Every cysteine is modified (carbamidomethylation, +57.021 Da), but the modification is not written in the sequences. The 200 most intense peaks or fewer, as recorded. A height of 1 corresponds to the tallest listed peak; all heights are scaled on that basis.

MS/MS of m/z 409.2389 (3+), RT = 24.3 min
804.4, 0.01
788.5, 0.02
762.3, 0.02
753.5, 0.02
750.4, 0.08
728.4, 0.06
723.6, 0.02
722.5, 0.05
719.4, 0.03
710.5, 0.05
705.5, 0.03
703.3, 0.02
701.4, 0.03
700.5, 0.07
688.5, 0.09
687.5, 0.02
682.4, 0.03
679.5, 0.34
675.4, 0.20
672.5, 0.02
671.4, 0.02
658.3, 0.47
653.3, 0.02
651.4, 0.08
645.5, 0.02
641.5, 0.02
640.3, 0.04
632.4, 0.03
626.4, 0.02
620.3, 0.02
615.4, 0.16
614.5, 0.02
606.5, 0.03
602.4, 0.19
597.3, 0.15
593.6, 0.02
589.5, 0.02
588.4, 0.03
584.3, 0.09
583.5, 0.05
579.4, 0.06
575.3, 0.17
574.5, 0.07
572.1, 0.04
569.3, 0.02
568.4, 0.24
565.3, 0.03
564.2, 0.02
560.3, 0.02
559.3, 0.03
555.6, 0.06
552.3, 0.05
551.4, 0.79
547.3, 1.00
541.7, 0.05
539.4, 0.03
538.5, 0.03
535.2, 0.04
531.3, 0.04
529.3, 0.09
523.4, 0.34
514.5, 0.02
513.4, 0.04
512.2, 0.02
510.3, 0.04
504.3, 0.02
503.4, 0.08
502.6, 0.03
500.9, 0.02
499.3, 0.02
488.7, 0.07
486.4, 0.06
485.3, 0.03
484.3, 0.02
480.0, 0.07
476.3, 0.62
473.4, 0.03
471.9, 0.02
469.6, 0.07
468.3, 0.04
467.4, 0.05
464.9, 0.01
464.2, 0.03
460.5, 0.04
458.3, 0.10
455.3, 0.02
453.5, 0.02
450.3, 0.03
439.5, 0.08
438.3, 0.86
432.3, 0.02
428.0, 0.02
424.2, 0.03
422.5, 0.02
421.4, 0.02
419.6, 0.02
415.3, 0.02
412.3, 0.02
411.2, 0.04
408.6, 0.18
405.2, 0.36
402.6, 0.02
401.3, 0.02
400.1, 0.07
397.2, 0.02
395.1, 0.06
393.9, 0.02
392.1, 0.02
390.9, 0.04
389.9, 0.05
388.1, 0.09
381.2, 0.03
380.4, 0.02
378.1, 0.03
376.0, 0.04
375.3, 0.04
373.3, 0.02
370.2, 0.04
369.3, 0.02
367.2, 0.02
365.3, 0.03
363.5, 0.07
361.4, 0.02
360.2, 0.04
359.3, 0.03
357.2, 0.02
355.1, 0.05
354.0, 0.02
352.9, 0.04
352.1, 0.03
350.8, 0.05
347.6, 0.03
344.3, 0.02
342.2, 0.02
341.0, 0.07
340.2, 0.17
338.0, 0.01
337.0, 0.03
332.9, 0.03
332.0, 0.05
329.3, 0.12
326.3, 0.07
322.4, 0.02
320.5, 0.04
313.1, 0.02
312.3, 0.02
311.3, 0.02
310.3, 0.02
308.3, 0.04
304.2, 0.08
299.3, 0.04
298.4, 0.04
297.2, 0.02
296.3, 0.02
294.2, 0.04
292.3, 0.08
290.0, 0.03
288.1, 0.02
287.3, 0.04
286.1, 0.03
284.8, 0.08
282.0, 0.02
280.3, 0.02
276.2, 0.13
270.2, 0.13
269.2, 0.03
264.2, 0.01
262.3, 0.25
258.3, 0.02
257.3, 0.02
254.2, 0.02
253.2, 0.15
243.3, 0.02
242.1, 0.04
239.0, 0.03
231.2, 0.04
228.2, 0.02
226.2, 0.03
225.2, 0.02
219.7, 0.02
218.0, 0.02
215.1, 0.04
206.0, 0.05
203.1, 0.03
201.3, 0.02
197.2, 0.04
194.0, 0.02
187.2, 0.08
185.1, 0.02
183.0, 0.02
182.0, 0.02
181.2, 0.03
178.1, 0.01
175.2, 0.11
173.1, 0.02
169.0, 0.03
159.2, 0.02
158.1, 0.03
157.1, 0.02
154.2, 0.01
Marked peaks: 175.2: y1; 304.2: y2; 405.2: y3; 476.3: y4; 547.3: y5; 675.4: y6; 270.2: b2; 438.3: b4; 551.4: b5; 276.2: b5 2+; 679.5: b6; 340.2: b6 2+; 750.4: b7; 388.1: y3-NH3; 458.3: y4-H2O; 529.3: y5-H2O; 329.3: y6-H2O 2+; 253.2: b2-NH3; 439.5: b4 M+1; 552.3: b5 M+1
Possible identities: {"LRPALQAATER": 0.99}
Modified residues: none | Calculated mass: 1224.6939 Da | Share of listed intensity explained: 42% | Backbone bonds with an ion: 8 of 10 | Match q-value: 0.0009 | Precursor neutral mass: 1224.695 Da

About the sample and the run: Experimental condition: run type: fraction series; organism: Candidatus Nanohaloarchaeum antarcticus with Halorubrum lacusprofundi (enrichment co-culture); material: cells (whole cell protein extract); extract: SDS-PAGE gel slice, in-gel trypsin digest; fraction: gel slice below 52 kDa. Proteolysis: trypsin. Instrument: Orbitrap Fusion Lumos. Expect fragment mass errors of up to 0.5 m/z.